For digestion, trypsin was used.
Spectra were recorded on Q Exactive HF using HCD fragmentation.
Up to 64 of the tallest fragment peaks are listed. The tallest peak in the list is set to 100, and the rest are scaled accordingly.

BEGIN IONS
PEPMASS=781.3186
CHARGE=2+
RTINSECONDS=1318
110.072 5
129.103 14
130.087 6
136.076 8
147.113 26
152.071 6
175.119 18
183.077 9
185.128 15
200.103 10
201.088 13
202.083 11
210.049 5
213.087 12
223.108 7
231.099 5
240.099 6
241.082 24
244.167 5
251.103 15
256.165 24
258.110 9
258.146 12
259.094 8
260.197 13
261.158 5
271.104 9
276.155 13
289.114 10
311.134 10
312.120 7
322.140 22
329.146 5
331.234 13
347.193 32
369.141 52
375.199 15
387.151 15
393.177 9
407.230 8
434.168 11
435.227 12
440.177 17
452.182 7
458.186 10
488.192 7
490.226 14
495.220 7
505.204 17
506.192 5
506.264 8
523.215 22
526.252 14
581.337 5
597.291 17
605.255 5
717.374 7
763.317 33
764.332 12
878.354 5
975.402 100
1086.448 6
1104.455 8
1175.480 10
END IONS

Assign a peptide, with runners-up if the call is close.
{"EEQAEPDGTDDAER": "very high, 99%"}

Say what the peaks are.
175.119  y1
375.199  y3
490.226  y4
605.255  y5
763.317  y7
878.354  y8
975.402  y9
1104.455  y10
1175.480  y11
259.094  b2
387.151  b3
458.186  b4
1086.448  y10-18
241.082  b2-18
369.141  b3-18
440.177  b4-18
231.099  a2
311.134  internal-EQA-18
329.146  internal-EQA

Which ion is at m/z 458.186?
The peak at m/z 458.186 comes from b4, that is, the first 4 residues (EEQA), charge 1+.

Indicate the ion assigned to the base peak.
The annotation at m/z 975.402 is y9, which stands for the last 9 residues (PDGTDDAER), charge 1+.

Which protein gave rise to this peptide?
Myosin-2 (myo-2, P12845, Caenorhabditis elegans), residues 374 to 387.